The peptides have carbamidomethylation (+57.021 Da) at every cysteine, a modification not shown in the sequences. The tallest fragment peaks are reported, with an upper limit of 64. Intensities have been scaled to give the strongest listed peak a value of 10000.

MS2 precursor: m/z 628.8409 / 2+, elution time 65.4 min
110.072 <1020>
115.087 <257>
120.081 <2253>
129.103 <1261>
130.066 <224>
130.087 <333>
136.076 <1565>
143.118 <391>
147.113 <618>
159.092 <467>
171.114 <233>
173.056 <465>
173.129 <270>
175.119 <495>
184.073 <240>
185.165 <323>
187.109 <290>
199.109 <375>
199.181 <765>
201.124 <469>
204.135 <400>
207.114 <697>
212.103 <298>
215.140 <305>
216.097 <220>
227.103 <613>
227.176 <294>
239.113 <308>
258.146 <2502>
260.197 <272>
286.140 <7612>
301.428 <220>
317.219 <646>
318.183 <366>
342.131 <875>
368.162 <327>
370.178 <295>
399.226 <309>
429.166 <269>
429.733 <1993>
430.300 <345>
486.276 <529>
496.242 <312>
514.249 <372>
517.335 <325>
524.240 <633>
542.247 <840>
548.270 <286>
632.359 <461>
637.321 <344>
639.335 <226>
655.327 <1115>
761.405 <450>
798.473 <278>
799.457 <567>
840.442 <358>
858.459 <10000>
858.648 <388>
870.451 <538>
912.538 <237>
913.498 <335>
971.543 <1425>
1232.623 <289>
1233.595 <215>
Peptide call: DGLLPEDSLLGK, probability 99%
Mods: none
Bonds covered: 10 of 11
Source protein: Cubilin (cubn, A0A8M9PME6)
Protein positions: 655-666
Taxon: Danio rerio
Matched peaks:
y8	858.459
b3	286.140
a3	258.146
y8++	429.733
y9	971.543
y1-H2O	129.103
internal PEDSLL	655.327
internal PED	342.131
internal PEDSL	542.247
internal LL-CO	199.181
y3	317.219
y1	147.113
internal PE	227.103
y9++	486.276
internal SL	201.124
b2	173.056
y6	632.359
y7	761.405
y2	204.135
internal GL-CO	143.118
internal PE-CO	199.109
y8-H2O	840.442
y4	430.300
y1-NH3	130.087
y5	517.335
b4	399.226
internal LL	227.176
y2-NH3	187.109
internal SL-CO	173.129
internal PEDS	429.166
internal GL	171.114

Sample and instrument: Sample organism: Danio rerio. The sample: material: gastrointestinal tract. The digesting enzyme was trypsin. Setup: Q Exactive HF, HCD.